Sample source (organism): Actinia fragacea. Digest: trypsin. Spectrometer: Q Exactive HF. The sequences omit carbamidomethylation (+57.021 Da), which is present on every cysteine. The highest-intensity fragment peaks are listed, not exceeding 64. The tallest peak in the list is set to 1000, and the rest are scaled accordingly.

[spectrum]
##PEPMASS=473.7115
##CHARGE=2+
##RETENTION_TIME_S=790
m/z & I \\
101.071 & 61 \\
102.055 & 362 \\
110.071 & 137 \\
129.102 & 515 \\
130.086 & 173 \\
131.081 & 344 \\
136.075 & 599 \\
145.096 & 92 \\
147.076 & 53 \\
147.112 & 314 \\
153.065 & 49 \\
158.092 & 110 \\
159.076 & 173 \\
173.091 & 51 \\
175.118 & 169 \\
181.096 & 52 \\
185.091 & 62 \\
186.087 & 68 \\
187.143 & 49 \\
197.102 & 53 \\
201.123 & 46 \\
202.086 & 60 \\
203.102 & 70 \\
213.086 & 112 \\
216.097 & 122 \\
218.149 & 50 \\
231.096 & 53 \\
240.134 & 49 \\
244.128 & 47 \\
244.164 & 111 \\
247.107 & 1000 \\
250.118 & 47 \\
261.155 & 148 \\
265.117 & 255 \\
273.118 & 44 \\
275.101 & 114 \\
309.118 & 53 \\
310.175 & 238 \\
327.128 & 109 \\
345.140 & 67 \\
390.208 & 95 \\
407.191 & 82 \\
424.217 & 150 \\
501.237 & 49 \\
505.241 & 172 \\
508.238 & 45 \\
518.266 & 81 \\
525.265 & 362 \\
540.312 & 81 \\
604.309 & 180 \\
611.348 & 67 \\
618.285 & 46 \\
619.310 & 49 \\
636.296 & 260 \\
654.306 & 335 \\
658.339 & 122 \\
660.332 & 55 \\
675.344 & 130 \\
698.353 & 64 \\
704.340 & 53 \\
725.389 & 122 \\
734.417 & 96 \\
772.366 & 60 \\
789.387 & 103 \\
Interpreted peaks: y1 +K 147.112, y2 +Y 310.175, y3 +N 424.217, y4 +T 525.265, y5 +E 654.306, y1-H2O 129.102, y1-NH3 130.086, y3-NH3 407.191, y4-NH3 508.238, y5-H2O 636.296, b2-H2O 275.101, a1 102.055, a2 265.117, internal-ETN-H2O 327.128, internal-ETN 345.140, imm(Y) 136.075
Peptide: EYETNYK, 99%
Molecular formula: C42H59N9O16 | Calculated mass: 945.4080 Da | Mass error: +0.5 ppm | Explained intensity: 44% | Bond coverage: 5 of 6 | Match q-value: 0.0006 | Residues the ladder does not order: E1-Y2